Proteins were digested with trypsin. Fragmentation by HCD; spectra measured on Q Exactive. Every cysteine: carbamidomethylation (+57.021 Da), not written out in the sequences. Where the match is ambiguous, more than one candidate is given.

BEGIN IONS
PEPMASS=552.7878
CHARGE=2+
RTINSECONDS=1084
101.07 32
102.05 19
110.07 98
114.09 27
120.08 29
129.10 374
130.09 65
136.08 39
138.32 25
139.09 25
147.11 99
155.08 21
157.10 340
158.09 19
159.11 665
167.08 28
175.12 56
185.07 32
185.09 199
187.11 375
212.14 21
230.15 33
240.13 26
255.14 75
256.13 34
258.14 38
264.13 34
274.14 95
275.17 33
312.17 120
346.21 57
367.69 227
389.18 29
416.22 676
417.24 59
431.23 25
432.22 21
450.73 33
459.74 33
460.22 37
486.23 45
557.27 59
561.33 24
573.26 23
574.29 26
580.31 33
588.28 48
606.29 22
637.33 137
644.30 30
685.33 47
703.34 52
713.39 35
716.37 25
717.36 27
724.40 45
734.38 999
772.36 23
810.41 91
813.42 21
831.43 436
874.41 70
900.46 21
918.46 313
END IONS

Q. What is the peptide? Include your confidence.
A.
1. SVSPPGYAAQK (confidence 0.99)

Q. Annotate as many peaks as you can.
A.
mz,ion
147.11,y1
275.17,y2
346.21,y3
417.24,y4
580.31,y5
637.33,y6
734.38,y7
367.69,y7++
831.43,y8
416.22,y8++
918.46,y9
459.74,y9++
187.11,b2
274.14,b3
129.10,y1-H2O
130.09,y1-NH3
258.14,y2-NH3
717.36,y7-NH3
900.46,y9-H2O
450.73,y9-H2O++
256.13,b3-H2O
159.11,a2
155.08,internal-PG
157.10,internal-SP-CO
167.08,internal-SP-H2O
185.09,internal-SP
389.18,internal-PGYA
460.22,internal-PGYAA
486.23,internal-PPGYA
557.27,internal-PPGYAA
588.28,internal-PGYAAQ
101.07,Imm-Q
136.08,Imm-Y

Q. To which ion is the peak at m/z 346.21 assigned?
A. The peak at m/z 346.21 is the ion y3, which here means the last 3 residues (AQK), charge 1+.

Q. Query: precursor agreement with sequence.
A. The m/z calculates to 552.7878, so the error is -0.1 ppm.

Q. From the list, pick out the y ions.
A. y1, y2, y3, y4, y5, y6, y7, y8 and y9.